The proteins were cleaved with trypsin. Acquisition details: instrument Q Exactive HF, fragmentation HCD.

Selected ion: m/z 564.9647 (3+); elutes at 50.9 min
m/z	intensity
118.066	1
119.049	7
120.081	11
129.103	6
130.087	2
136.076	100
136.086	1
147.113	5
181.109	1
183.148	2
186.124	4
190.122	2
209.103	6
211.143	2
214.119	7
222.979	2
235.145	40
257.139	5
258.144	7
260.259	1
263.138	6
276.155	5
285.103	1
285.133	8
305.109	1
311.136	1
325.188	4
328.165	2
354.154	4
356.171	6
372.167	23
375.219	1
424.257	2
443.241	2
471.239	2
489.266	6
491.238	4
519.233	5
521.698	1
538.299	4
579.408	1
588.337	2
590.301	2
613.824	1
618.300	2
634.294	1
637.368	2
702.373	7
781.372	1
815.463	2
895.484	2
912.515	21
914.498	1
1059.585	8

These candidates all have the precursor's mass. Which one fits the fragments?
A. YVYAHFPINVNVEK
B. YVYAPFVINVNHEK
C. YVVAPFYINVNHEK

Answer: A
Compare the matched b and y ions: 12 for A, 3 for B and 3 for C.

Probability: 99%
Interpreted peaks: immonium F 120.081, y1-H2O 129.103, y1-NH3 130.087, immonium Y 136.076, y1 147.113, int. AH-CO 181.109, int. PI-CO 183.148, int. NV-CO 186.124, int. AH 209.103, int. PI 211.143, int. NV 214.119, a2 235.145, int. HF-CO 257.139, y2-H2O 258.144, b2 263.138, y2 276.155, int. HF 285.133, int. PIN 325.188, int. AHF 356.171, int. YAH 372.167, y3 375.219, int. PINV 424.257, y4 489.266, int. YAHF 519.233, int. PINVN 538.299, y5 588.337, b5 634.294, int. PINVNV 637.368, y6 702.373, b6 781.372, y7 815.463, y8-NH3 895.484, y8 912.515, y9 1059.585